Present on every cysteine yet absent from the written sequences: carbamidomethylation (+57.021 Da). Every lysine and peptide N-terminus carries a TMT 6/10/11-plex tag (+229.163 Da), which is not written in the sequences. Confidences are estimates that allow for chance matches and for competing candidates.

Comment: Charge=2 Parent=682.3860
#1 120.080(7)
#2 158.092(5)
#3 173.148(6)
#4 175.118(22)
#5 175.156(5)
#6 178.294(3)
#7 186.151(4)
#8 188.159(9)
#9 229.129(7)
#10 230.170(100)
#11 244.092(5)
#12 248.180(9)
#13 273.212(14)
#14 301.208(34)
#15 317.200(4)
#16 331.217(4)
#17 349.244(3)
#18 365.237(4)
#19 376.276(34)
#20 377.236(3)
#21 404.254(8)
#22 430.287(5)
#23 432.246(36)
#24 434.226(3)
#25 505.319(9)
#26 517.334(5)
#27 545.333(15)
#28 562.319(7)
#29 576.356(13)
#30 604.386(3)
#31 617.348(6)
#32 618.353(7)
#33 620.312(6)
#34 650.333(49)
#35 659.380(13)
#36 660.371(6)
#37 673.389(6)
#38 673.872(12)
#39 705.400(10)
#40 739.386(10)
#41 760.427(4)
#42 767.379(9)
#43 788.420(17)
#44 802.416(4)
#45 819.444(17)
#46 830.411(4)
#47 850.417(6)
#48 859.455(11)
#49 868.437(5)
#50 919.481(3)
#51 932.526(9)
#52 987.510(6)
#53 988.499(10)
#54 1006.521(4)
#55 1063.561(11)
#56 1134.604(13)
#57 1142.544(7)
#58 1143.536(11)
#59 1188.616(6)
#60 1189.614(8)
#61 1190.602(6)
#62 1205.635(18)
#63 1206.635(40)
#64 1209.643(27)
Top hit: AMLNEAEK
Match probability: 0.99
Formula: C53[13C]8H104N12[15N]2O18S
Error: -0.6 ppm
Share of listed intensity explained: 50%
Protein: Microtubule-actin cross-linking factor 1, isoforms 1/2/3/4 (Macf1, Q9QXZ0)
Organism: Mus musculus
Measured neutral mass: 1362.757 Da
Residues the ladder does not order: none
Fragment ions: y1 376.28, y2 505.32, y3 576.36, y4 705.40, y5 819.44, y6 932.53, y7 1063.56, b1 301.21, b2 432.25, b3 545.33, b4 659.38, b5 788.42, b6 859.46, b7 988.50, y5-NH3 802.42, a1 273.21, a2 404.25, a3 517.33, a5 760.43, prec-NH3++ 673.87, intact tag 230.17

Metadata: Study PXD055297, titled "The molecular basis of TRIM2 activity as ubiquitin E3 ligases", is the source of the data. Organisms in this study: Homo sapiens and Mus musculus. Sample conditions: method: TMT isobaric labelling, high pH reversed-phase fractionation, nanoLC-MS/MS DDA; fraction: fraction 11. Protease for the digest: trypsin. Method used for fragmentation: HCD.